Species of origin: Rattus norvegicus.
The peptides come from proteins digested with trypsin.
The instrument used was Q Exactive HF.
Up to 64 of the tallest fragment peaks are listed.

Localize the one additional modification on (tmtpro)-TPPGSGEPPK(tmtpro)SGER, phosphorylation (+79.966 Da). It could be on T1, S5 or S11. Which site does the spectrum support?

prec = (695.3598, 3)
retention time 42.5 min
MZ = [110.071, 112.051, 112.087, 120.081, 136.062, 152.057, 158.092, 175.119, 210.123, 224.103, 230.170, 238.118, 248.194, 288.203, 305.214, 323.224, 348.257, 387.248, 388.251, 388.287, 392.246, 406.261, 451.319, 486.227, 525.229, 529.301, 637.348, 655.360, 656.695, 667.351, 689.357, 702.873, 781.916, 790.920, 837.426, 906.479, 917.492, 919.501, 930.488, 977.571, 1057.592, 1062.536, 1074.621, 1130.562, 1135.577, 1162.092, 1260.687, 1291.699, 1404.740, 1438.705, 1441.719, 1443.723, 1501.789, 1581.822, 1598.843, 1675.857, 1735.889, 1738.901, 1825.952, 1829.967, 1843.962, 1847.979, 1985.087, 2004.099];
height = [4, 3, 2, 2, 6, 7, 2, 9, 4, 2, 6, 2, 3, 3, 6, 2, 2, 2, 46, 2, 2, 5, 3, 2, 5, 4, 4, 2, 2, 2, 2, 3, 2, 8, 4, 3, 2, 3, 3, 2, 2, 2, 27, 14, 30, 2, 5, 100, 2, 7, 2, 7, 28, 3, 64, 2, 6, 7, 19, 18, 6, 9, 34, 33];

Take y11^2 at 702.873, y12 at 1501.789 and y13 at 1598.843: this evidence fits T1 and not S5. The evidence from y7 at 1074.621, y12 at 1501.789 and y13 at 1598.843 fits T1 and not S11. The modification is placed on T1, which gives (tmtpro)-T(ph)PPGSGEPPK(tmtpro)SGER.

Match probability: 98%
Assigned peaks: 175.119: y1; 977.571: y6; 1074.621: y7; 1260.687: y9; 1404.740: y11; 702.873: y11^2; 1501.789: y12; 1598.843: y13; 486.227: b1; 158.092: y1-17; 1057.592: y7-17; 529.301: y7-17^2; 1581.822: y13-17; 790.920: y13-18^2; 689.357: p-18^3; 525.229: int PPGSGE; 112.087: immonium R-17; 305.214: whole tag